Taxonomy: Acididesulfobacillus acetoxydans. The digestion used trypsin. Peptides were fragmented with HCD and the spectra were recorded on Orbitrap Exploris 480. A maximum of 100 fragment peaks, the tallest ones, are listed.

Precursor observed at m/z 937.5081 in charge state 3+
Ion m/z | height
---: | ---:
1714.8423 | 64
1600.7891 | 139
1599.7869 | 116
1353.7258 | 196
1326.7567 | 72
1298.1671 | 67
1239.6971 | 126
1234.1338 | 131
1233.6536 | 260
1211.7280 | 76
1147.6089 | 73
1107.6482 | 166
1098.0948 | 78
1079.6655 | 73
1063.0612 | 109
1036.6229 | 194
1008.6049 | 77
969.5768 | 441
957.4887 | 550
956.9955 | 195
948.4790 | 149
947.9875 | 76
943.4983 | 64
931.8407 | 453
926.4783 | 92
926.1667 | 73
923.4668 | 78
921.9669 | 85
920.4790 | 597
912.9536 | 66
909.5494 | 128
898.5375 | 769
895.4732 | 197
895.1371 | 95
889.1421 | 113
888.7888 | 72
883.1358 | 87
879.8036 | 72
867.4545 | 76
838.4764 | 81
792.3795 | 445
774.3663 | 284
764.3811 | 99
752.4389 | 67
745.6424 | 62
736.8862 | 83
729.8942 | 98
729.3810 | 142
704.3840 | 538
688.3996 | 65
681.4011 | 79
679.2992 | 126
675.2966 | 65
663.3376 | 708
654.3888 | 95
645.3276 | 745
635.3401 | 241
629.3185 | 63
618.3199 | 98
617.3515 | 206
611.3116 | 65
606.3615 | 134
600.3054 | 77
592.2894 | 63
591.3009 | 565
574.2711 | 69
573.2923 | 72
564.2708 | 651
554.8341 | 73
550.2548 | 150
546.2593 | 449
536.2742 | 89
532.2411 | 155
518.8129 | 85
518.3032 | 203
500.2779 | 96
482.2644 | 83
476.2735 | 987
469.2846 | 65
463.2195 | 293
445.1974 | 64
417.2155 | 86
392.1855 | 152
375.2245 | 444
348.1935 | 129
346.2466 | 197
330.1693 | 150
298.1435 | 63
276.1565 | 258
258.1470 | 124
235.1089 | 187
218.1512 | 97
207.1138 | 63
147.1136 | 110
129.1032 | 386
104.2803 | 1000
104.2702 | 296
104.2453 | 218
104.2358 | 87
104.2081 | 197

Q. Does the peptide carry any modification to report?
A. No, nothing to report.

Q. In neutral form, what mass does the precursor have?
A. Mass (neutral) 2809.502 Da, computed as (m/z − 1.00728) × 3.

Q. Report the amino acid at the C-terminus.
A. The residue is lysine (K).

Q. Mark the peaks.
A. 129.1032 [y1-H2O] | 147.1136 [y1] | 218.1512 [y2] | 346.2466 [y3] | 469.2846 [b9^2+] | 500.2779 [y5-H2O] | 518.3032 [y5] | 518.8129 [b10^2+] | 606.3615 [y12^2+] | 617.3515 [y6] | 654.3888 [b6] | 688.3996 [y7] | 729.3810 [y14^2+] | 838.4764 [b8] | 898.5375 [y9] | 912.9536 [b17-NH3^2+] | 931.8407 [parent-NH3^3+] | 947.9875 [b18-H2O^2+] | 948.4790 [b18-NH3^2+] | 956.9955 [b18^2+] | 969.5768 [y10] | 1036.6229 [b10] | 1079.6655 [y11-H2O] | 1107.6482 [b11] | 1211.7280 [y12] | 1326.7567 [y13] | 1353.7258 [b13] | 1599.7869 [b15] | 1600.7891 [b15 13C]

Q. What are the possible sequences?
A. GIVVREPSVVAMDMDNKAPLAVGDKAK
Estimated confidence: very high, 99%